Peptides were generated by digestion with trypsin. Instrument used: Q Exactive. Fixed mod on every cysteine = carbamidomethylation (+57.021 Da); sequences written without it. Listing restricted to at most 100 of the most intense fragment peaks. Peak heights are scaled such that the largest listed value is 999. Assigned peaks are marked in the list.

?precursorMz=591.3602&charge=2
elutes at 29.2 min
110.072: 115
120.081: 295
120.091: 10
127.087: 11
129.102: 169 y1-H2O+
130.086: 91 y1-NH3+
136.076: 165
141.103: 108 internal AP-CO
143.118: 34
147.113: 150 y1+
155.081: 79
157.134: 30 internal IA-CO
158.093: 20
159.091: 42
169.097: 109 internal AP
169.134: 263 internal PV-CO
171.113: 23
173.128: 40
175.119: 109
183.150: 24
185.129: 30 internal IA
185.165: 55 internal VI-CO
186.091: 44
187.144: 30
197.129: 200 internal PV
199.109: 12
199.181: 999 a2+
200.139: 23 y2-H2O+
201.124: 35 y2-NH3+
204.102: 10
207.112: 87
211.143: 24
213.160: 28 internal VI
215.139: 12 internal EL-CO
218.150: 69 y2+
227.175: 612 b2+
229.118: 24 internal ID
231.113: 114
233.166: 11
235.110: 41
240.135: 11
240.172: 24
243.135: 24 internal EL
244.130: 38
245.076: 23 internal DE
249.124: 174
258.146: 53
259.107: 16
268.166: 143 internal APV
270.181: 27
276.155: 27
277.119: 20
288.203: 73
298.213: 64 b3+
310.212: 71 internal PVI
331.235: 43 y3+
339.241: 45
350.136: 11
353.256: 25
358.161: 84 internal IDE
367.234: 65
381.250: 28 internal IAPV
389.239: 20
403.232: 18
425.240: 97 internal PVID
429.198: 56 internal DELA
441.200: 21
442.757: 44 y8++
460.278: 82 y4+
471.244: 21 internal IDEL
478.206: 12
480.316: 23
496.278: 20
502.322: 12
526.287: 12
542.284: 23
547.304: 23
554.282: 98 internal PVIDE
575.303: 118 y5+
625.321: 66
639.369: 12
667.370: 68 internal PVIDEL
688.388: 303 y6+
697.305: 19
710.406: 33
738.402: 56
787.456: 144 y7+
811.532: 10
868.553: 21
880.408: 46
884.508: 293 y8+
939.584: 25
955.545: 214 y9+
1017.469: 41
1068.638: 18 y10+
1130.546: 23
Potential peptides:
1. LIAPVIDELAK	very high, 99%
Modified residues: none
Molecular formula: C55H96N12O16
Error: -0.7 ppm
Backbone bonds with an ion: 10 of 10
Stretches of unproven order: none